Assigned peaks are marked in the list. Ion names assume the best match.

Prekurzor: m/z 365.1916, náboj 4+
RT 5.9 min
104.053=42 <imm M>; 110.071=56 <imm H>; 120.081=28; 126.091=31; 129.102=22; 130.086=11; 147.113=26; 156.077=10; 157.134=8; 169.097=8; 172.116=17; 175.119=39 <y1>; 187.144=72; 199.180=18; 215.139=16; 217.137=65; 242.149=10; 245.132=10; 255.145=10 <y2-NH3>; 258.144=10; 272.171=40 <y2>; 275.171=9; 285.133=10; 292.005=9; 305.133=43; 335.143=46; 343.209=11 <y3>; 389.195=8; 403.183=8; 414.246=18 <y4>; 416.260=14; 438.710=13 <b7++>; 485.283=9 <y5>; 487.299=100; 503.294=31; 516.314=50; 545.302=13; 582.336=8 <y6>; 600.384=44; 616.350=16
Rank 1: MDLHK[Carbamyl]HAPAAAPR
Est. probability: 65%
Runners-up: [Carbamyl]-MDLHKHAPAAAPR (20%)
Organism: Streptomyces coelicolor

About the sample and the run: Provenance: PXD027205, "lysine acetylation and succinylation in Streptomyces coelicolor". The biological source of the sample is Streptomyces coelicolor. Proteolysis was carried out with trypsin. Acquired on Q Exactive HF-X with HCD.